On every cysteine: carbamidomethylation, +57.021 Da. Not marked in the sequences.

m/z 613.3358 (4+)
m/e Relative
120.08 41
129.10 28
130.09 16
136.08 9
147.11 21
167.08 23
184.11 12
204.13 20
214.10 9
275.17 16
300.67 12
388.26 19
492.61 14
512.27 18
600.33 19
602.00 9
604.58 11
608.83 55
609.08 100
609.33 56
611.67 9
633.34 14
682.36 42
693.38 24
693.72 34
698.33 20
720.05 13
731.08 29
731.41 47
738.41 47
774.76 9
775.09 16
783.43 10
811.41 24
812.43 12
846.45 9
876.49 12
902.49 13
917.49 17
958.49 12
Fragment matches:
147.11,y1 +K
204.13,y2 +G
275.17,y3 +A
388.26,y4 +L
600.33,y6 +PD
300.67,y6++
633.34,y11++
738.41,y13++ +PL
492.61,y13+++
693.38,y18+++
731.08,y19+++ +L
774.76,y20+++ +M
129.10,y1-H2O
130.09,y1-NH3
698.33,b6-NH3
811.41,b7-NH3
958.49,b8-NH3
783.43,b13-NH3++
917.49,b15-NH3++
608.83,parent-H2O++++
609.08,parent-NH3++++
120.08,F immonium
609.33,parent-NH3++++ 13C
693.72,y18+++ 13C
731.41,y19+++ 13C
775.09,y20+++ 13C
Match: QMLGERLFPLIQRMHPDLAGK - 0.99
Error: +2.2 ppm
Matched intensity: 78%
Bond coverage: 10 of 20
Protein match: Polyadenylate-binding protein (LOC113496349, A0A7E5VT50)
Position in protein: 544-564
Organism: Trichoplusia ni

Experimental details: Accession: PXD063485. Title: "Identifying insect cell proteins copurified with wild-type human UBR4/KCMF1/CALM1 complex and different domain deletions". The biological source of the sample is Trichoplusia ni. Sample conditions: strain: High Five cells; material: purified recombinant human UBR4/KCMF1/CALM1 complex with copurified insect proteins; extract: HisTrap affinity and size-exclusion purification. Peptides were produced with trypsin as the protease. Run on Orbitrap Exploris 480, fragmented with HCD.